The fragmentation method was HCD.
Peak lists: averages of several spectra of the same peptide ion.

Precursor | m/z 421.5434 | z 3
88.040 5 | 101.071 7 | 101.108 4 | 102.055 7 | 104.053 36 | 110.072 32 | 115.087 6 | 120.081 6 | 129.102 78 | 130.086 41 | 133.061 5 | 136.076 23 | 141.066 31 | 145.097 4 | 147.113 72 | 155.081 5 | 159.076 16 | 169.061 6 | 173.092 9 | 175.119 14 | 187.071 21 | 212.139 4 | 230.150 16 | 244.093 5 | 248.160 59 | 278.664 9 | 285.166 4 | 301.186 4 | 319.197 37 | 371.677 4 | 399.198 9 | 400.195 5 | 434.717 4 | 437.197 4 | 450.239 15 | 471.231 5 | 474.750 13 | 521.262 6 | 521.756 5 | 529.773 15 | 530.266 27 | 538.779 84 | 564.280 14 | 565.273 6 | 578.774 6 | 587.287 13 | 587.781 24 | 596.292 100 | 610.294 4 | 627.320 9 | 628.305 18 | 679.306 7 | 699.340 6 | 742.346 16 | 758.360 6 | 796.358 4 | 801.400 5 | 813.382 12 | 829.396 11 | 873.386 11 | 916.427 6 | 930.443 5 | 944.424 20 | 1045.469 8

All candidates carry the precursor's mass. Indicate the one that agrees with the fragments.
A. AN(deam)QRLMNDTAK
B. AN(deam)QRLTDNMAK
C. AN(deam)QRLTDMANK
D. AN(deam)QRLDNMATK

The answer is D, AN(deam)QRLDNMATK.

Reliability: secure, 99%
Matched peaks: 147.11 is y1 +K | 248.16 is y2 +T | 319.20 is y3 +A | 450.24 is y4 +M | 564.28 is y5 +N | 679.31 is y6 +D | 474.75 is y8^2+ +RL | 538.78 is y9^2+ +Q | 596.29 is y10^2+ +N(deam) | 187.07 is b2 +AN(deam) | 471.23 is b4 +QR | 699.34 is b6 +LD | 813.38 is b7 +N | 944.42 is b8 +M | 129.10 is y1-H2O | 130.09 is y1-NH3 | 230.15 is y2-H2O | 301.19 is y3-H2O | 529.77 is y9-H2O^2+ | 530.27 is y9-NH3^2+ | 587.29 is y10-H2O^2+ | 587.78 is y10-NH3^2+ | 169.06 is b2-H2O | 796.36 is b7-NH3 | 159.08 is a2 | 916.43 is a8 | 145.10 is int(AT-CO) | 155.08 is int(AT-H2O) | 173.09 is int(AT) | 244.09 is int(N(deam)Q) | 285.17 is int(QR) | 400.20 is int(N(deam)QR) | 88.04 is D immonium | 101.07 is Q immonium | 101.11 is K immonium | 104.05 is M immonium